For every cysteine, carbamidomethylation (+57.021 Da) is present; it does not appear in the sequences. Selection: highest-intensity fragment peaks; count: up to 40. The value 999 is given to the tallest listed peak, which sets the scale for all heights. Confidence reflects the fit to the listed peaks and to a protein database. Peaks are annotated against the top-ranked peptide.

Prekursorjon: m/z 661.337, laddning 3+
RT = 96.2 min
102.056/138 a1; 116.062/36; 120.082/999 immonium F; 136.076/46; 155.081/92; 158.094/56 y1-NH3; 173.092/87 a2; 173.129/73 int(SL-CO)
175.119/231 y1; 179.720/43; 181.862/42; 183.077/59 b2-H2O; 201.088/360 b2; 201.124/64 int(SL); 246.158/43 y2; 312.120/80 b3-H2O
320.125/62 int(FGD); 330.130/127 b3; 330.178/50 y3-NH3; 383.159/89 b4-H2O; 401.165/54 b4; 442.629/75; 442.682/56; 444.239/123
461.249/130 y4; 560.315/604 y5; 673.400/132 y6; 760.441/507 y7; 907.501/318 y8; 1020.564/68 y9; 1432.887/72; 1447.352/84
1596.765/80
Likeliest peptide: EAEAEFGDLLFSLVNTAR
P(correct): 99%
Other possibilities: -
PTMs: none | Calculated mass: 1980.9793 Da | Cleavages seen: 11 of 17 | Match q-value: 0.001 | Protein match: MazG family protein (HMPREF9195_01822, A0AA87NLI1) | Termini: one end was not made by the enzyme | Residues whose order the peaks leave open: E1-A2, E5-L9, N15-T16

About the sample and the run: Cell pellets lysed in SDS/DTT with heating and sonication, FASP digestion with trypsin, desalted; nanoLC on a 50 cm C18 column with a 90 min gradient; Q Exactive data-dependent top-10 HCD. Recorded for this sample: organism: Treponema sp. T19; material: cell pellet. Enzyme used for proteolysis: trypsin. MS used: Q Exactive.